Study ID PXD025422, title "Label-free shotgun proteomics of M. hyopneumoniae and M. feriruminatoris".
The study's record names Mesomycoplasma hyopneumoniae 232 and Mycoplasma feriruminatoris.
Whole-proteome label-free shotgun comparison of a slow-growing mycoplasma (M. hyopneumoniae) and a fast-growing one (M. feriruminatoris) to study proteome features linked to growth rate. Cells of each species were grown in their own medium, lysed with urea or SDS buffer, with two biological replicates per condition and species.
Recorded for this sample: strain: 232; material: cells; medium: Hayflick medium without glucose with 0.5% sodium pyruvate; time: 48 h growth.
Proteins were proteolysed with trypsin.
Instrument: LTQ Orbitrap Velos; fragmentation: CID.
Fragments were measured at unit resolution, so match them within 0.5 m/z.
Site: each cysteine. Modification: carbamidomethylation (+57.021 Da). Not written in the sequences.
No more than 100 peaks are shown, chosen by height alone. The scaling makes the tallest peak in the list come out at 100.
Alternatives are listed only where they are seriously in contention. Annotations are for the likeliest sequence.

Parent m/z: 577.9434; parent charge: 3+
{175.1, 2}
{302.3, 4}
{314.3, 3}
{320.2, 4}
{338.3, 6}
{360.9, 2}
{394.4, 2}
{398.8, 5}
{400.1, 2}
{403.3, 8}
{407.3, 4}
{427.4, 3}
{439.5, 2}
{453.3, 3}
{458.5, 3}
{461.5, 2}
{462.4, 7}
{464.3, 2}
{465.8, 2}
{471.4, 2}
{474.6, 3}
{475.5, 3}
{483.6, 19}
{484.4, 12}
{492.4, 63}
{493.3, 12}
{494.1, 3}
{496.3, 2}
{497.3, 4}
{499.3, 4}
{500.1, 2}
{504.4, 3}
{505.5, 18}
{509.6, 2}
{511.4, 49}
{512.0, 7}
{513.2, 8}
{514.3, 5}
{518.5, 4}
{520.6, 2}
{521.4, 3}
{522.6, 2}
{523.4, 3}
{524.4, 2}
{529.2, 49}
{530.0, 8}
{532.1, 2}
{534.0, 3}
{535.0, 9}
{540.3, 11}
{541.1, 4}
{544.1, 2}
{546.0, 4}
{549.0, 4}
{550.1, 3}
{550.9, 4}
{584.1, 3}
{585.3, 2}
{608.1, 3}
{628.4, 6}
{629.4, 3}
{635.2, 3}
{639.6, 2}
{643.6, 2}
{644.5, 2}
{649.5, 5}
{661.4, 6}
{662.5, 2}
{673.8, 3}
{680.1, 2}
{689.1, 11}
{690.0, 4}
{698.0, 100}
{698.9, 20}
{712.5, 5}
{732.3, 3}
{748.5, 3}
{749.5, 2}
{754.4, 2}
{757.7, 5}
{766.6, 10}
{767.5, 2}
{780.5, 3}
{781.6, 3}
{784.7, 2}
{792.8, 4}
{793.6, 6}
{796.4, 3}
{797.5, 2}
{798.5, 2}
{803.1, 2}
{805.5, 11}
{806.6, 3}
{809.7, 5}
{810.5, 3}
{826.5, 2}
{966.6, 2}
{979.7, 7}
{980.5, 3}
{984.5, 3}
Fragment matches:
338.3  b(3)
403.3  y(8)^2+
483.6  b(9)-H2O^2+
492.4  b(9)^2+
505.5  y(14)-H2O^3+
511.4  y(14)^3+
529.2  b(15)^3+
540.3  y(15)^3+
661.4  y(6)
662.5  y(6) isotope
689.1  y(13)-H2O^2+
698.0  y(13)^2+
748.5  y(7)
766.6  y(14)^2+
805.5  y(8)
806.6  y(8) isotope
984.5  b(9)
Ranking:
  LSHPMMTEGSSNQGKK [99%]
Mods: none
Theoretical neutral mass: 1730.8080 Da
Matched intensity: 54%
Backbone bonds with an ion: 7 of 15
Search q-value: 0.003
From protein: Protein p97 cilium adhesin (P97, Q601L9)
Measured neutral mass: 1730.808 Da
Residues the ladder does not order: P4-E8, S11-K15